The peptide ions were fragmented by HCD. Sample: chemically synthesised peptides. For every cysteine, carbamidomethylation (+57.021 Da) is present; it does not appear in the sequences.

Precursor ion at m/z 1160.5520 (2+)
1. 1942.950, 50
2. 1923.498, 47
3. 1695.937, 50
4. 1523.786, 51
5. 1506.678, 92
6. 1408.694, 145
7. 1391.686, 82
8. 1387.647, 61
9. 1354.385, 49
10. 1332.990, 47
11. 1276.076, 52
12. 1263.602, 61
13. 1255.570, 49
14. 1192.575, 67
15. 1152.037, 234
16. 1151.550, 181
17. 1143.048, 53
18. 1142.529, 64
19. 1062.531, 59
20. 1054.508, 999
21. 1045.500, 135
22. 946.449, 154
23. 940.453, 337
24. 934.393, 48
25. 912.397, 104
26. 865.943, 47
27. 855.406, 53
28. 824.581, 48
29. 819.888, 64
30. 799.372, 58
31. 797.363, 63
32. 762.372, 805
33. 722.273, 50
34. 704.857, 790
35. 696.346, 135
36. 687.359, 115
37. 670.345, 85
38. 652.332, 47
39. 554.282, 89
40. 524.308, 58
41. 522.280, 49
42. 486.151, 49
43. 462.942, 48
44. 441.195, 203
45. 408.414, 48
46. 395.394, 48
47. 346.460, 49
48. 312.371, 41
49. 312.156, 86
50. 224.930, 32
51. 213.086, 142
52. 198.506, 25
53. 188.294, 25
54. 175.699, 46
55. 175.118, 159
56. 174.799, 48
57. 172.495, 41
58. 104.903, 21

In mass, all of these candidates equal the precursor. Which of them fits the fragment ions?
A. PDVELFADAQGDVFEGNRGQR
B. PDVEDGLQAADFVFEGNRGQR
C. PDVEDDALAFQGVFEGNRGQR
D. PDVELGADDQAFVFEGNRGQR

Selected: D, PDVELGADDQAFVFEGNRGQR.

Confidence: 0.99
Fragment annotation: 175.118: y1, 687.359: y6, 1062.531: y9, 1408.694: y12, 704.857: y12++, 762.372: y13++, 819.888: y14++, 855.406: y15++, 940.453: y17++, 1054.508: y19++, 213.086: b2, 312.156: b3, 441.195: b4, 554.282: b5, 797.363: b8, 912.397: b9, 670.345: y6-NH3, 799.372: y7-NH3, 946.449: y8-NH3, 1045.500: y9-NH3, 1192.575: y10-NH3, 1263.602: y11-NH3, 1391.686: y12-NH3, 696.346: y12-NH3++, 1151.550: precursor-H2O++, 1152.037: precursor-NH3++